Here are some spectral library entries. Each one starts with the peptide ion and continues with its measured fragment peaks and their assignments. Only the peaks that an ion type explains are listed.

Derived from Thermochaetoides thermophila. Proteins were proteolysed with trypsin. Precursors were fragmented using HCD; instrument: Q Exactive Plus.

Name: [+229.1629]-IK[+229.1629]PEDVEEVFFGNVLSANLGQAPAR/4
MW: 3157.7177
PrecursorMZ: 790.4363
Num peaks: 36
120.080 35 Imm-F
175.119 6 y1
230.170 8 tag ion
295.142 3 internal FF
319.139 6 internal FGN
326.182 4 y3-NH3
343.208 12 y3
350.759 3 b2^2
386.202 4 internal LSAN
414.245 9 y4
521.319 9 b5^2
542.303 5 y5
570.854 4 b6^2
599.325 43 y6
635.375 13 b7^2
699.896 68 b8^2
712.409 10 y7
740.431 5 b9-H2O^2
749.431 100 b9^2
809.421 4 y8-NH3
813.960 6 b10-H2O^2
822.965 86 b10^2
826.452 23 y8
880.462 3 y9-NH3
896.500 19 b11^2
897.492 23 y9
925.009 31 b12^2
967.496 9 y10-NH3
982.031 38 b13^2
984.520 54 y10
1031.567 12 b14^2
1079.589 4 y11-H2O
1080.580 7 y11-NH3
1097.604 28 y11
1398.790 3 b8
1497.857 3 b9
Confidence: confident